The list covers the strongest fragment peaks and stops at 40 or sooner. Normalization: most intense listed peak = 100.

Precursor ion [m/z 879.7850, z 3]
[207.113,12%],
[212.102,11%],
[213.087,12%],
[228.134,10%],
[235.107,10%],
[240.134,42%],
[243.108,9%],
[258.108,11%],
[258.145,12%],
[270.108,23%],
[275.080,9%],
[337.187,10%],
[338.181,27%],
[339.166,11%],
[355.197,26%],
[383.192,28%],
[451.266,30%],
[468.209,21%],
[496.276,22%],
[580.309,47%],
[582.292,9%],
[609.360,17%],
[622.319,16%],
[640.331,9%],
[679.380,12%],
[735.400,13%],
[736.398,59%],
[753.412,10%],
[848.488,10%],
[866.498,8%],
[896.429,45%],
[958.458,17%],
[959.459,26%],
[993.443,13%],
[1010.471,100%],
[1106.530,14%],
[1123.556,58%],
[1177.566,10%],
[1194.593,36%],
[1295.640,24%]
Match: EKPDGILLSFGGQTALNC(cam)GVELYR
Confidence in the match: 0.99
Theoretical neutral mass: 2636.3268 Da; Intensity explained: 88%; Cleavages seen: 15 of 23; Stretches of unproven order: E1-K2, D4-I6, S9-Q13, Y23-R24
Ions assigned: 1010.471 is y8; 736.398 is y6; 1123.556 is y9; 580.309 is y4; 896.429 is y7; 240.134 is b2-H2O; 1194.593 is y10; 451.266 is y3; 383.192 is int. PDGI; 338.181 is y2; 355.197 is b3; 1295.640 is y11; 270.108 is int. PDG; 496.276 is int. PDGIL; 609.360 is int. PDGILL; 622.319 is b6-H2O; 1106.530 is y9-NH3; 735.400 is b7-H2O; 993.443 is y8-NH3; 207.113 is int. SF-CO; 213.087 is int. PD; 679.380 is y5; 258.145 is b2; 848.488 is b8-H2O; 235.107 is int. SF; 1177.566 is y10-NH3; 228.134 is int. LN; 337.187 is b3-H2O; 753.412 is b7; 640.331 is b6; 243.108 is int. GGQ; 275.080 is int. NC(cam); 866.498 is b8

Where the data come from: The peptides come from proteins digested with trypsin. Spectra were acquired by HCD fragmentation; the instrument was Q Exactive.